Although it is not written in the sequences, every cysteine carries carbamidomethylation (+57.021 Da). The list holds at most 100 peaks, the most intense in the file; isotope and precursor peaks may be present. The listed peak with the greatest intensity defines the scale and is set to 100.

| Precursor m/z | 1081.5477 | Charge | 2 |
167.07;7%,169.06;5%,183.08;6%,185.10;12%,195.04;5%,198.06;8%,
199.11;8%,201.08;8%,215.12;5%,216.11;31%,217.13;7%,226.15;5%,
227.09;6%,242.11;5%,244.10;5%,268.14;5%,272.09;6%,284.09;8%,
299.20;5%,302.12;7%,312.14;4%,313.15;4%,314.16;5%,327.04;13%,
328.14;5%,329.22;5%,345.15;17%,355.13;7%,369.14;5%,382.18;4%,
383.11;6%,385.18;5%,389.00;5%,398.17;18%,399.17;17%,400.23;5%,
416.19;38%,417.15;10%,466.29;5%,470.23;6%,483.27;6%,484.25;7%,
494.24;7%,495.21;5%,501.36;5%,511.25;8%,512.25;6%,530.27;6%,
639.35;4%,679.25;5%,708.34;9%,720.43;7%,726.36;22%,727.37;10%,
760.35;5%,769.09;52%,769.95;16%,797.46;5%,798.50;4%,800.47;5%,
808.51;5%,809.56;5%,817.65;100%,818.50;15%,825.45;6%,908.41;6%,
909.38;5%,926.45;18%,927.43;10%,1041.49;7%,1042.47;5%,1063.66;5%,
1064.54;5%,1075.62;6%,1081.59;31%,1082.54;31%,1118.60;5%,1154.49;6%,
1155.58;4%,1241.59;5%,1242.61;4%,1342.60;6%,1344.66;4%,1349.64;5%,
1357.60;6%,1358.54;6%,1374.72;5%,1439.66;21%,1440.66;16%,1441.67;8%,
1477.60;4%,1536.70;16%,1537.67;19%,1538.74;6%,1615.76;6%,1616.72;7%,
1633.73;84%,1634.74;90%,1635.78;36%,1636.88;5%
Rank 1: NTEALPPPTSLDTVPSR(+10)DEL, 0.99
Modifications: a heavy SILAC label on R17
Chemical formula: C86[13C]6H150N20[15N]4O35
Monoisotopic mass: 2161.0778 Da
Error: +1.4 ppm
Source protein: Procollagen galactosyltransferase 2 (COLGALT2, Q8IYK4)
Position in protein: 607-626
Species: Homo sapiens
Residues whose order the peaks leave open: N1-T2, P15-L20
What each peak is: b2-H2O = 198.06 | b2-NH3 = 199.11 | b2 = 216.11 | b3-H2O = 327.04 | b3 = 345.15 | b4-H2O = 398.17 | b4 = 416.19 | b4 13C = 417.15 | b5-H2O = 511.25 | y6-H2O = 708.34 | y13++ = 720.43 | y6 = 726.36 | y6 13C = 727.37 | y14++ = 769.09 | y15++ = 817.65 | y7 = 825.45 | y8-H2O = 908.41 | y8 = 926.45 | y8 13C = 927.43 | y9 = 1041.49 | y9 13C = 1042.47 | y10 = 1154.49 | y10 13C = 1155.58 | y11 = 1241.59 | y11 13C = 1242.61 | y12 = 1342.60 | y13 = 1439.66 | y13 13C = 1440.66 | y14 = 1536.70 | y14 13C = 1537.67 | y15-H2O = 1615.76 | y15-NH3 = 1616.72 | y15 = 1633.73 | y15 13C = 1634.74

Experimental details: Taxonomy: Homo sapiens. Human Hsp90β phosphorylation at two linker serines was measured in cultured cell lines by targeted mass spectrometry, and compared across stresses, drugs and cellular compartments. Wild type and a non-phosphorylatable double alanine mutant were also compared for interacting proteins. Spectrometer: Orbitrap Fusion. MS2 resolution: low (0.5 m/z tolerance).